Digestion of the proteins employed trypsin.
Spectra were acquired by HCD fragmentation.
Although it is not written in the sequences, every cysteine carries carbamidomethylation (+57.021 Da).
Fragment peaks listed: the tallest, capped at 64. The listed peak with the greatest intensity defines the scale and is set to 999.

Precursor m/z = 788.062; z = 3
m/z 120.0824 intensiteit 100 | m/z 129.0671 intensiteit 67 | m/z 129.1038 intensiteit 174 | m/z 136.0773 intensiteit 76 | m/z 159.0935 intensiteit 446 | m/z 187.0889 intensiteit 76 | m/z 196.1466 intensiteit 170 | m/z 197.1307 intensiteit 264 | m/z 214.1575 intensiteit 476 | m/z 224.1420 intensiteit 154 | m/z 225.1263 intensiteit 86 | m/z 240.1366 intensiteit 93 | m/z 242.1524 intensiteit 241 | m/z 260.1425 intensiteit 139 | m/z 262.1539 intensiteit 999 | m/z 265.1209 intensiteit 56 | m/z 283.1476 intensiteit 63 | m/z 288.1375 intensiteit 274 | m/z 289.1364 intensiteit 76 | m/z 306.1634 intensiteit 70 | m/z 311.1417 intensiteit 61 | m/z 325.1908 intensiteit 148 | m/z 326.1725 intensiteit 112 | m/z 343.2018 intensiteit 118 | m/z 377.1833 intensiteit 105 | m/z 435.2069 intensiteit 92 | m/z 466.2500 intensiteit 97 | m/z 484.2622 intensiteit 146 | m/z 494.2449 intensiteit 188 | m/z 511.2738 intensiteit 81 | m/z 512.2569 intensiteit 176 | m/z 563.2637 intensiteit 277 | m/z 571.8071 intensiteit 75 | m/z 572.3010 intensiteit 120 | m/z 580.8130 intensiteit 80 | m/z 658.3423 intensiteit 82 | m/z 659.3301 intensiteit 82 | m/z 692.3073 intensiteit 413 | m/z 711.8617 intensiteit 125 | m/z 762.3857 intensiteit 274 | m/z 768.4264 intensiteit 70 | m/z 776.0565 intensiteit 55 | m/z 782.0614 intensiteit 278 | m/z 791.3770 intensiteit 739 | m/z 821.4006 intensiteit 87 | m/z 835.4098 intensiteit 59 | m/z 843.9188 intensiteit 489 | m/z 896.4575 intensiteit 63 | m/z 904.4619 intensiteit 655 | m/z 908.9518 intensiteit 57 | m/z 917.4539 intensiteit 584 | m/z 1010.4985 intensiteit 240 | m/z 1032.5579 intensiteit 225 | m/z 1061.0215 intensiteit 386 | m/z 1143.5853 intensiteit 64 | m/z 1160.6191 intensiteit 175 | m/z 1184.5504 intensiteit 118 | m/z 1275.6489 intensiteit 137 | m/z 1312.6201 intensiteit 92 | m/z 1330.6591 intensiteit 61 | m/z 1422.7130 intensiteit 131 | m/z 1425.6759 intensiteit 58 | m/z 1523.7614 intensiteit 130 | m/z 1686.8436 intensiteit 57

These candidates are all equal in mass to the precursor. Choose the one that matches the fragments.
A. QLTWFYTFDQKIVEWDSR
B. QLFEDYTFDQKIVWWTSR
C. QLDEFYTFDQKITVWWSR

The peptide is QLTWFYTFDQKIVEWDSR (A). Tally of matched b and y ions: 21 for A, 3 for B and 3 for C.

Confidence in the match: 0.99
Marked peaks: y2 at 262.15, y6 at 791.38, y7 at 904.46, y14(2+) at 917.45, y13(2+) at 843.92, a2 at 214.16, imm. W at 159.09, y5 at 692.31, y16(2+) at 1061.02, parent-H2O(3+) at 782.06, y4 at 563.26, y12(2+) at 762.39, int(TW) at 288.14, b2 at 242.15, y15(2+) at 1010.50, y8 at 1032.56, b4-NH3 at 512.26, y9 at 1160.62, b2-H2O at 224.14, b3-H2O at 325.19, int(TW-CO) at 260.14, y10 at 1275.65, y11 at 1422.71, y12 at 1523.76, y11(2+) at 711.86, y9-NH3(2+) at 572.30, b9-H2O at 1184.55, b3 at 343.20, b3-NH3 at 326.17, y3 at 377.18, imm. F at 120.08, int(TWF) at 435.21, b10-H2O at 1312.62, b6-H2O at 821.40, b2-NH3 at 225.13, b5-NH3 at 659.33, b5-H2O at 658.34, b4-H2O at 511.27, y9(2+) at 580.81, imm. Y at 136.08, y9-H2O(2+) at 571.81, y9-NH3 at 1143.59, int(FY-CO) at 283.15, int(FY) at 311.14, y13-NH3(2+) at 835.41, y13 at 1686.84, int(YT) at 265.12